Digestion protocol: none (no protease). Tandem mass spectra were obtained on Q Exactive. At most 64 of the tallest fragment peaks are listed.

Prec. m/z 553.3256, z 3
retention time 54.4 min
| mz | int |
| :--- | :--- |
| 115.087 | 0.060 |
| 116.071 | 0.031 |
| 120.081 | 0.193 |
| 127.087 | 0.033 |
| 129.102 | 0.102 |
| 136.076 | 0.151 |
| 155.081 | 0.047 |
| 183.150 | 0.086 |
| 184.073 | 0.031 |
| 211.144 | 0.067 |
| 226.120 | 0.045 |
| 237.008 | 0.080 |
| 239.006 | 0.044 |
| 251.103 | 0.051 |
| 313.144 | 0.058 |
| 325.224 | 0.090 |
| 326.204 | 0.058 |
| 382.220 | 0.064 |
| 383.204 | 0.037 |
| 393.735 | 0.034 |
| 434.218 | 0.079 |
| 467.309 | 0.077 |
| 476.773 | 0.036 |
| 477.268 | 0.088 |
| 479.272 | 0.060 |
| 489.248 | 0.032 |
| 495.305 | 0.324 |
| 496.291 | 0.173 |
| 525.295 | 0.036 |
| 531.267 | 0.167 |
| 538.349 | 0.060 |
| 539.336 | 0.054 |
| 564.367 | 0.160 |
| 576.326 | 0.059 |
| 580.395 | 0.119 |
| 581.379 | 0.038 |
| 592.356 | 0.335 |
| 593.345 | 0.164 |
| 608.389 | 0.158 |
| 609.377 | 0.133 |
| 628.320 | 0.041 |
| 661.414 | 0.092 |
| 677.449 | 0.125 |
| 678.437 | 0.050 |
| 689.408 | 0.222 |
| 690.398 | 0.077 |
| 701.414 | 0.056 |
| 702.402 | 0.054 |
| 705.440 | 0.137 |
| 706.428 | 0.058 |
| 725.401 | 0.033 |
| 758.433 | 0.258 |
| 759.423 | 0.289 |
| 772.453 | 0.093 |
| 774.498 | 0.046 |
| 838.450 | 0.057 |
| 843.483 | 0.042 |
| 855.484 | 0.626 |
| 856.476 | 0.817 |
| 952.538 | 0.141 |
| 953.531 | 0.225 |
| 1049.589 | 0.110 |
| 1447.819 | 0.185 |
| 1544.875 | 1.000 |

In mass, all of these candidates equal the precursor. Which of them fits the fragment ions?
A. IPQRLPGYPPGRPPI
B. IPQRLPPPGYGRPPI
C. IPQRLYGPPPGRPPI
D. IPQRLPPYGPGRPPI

B
Looking at matched b and y ions, we get 10 for A, 13 for B, 7 for C and 11 for D.

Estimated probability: 0.99
Interpreted peaks:
| m/z | ion |
|---|---|
| 326.20 | y3 |
| 539.34 | y5 |
| 702.40 | y6 |
| 759.42 | y7 |
| 856.48 | y8 |
| 953.53 | y9 |
| 477.27 | y9²⁺ |
| 1447.82 | y13 |
| 1544.88 | y14 |
| 211.14 | b2 |
| 495.31 | b4 |
| 608.39 | b5 |
| 705.44 | b6 |
| 183.15 | a2 |
| 467.31 | a4 |
| 580.40 | a5 |
| 677.45 | a6 |
| 127.09 | internal PG-CO |
| 155.08 | internal PG |
| 226.12 | internal PQ |
| 382.22 | internal PQR |
| 434.22 | internal GYGR |
| 531.27 | internal PGYGR |
| 592.36 | internal PQRLP |
| 628.32 | internal PPGYGR |
| 689.41 | internal PQRLPP |
| 136.08 | Y immonium |